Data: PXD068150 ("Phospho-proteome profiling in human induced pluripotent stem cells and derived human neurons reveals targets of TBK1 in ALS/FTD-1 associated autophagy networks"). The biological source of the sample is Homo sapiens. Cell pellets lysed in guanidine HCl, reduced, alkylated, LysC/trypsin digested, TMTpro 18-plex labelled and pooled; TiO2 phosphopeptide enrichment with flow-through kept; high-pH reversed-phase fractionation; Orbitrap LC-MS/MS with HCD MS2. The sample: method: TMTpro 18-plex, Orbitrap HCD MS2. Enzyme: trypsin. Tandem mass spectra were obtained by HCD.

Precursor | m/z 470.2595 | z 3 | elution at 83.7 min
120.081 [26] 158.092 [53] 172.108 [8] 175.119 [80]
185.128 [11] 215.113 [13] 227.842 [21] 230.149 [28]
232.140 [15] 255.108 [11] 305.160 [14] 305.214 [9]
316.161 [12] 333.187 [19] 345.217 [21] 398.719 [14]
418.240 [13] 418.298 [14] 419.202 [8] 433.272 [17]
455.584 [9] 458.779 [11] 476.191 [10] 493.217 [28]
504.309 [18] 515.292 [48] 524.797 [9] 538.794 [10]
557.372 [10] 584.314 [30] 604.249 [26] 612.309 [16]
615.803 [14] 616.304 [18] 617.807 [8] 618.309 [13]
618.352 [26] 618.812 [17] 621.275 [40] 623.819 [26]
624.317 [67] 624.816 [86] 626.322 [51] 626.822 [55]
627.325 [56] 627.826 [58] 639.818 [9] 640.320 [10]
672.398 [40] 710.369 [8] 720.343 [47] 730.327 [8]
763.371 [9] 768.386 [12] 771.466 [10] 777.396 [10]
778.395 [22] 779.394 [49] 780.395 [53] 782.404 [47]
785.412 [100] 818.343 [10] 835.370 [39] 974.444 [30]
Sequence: (+304.21)-IRDVQC(+57.02)TGR
Estimated probability: 0.99
Lower-ranked matches: none close
PTMs: a TMTpro tag on the N-terminus and carbamidomethylation on C6 | Elemental formula: C51[13C]7H102N18[15N]2O18S | Calculated mass: 1407.7577 Da | Mass error: -0.7 ppm | Share of listed intensity explained: 32% | Bonds covered: 8 of 8 | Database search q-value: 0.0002 | Source protein: Phosphoribosylformylglycinamidine synthase (PFAS, O15067) | Location: 331-339 | Neutral mass: 1407.757 Da | Residues the ladder does not order: none
Matched peaks: 175.12 -> y1, 232.14 -> y2, 333.19 -> y3, 493.22 -> y4, 621.28 -> y5, 720.34 -> y6, 835.37 -> y7, 418.30 -> b1, 345.22 -> b3^2, 458.78 -> b5^2, 538.79 -> b6^2, 158.09 -> y1-NH3, 215.11 -> y2-NH3, 316.16 -> y3-NH3, 476.19 -> y4-NH3, 604.25 -> y5-NH3, 818.34 -> y7-NH3, 974.44 -> y8-NH3, 557.37 -> b2-NH3, 672.40 -> b3-NH3, 771.47 -> b4-NH3, 305.21 -> whole tag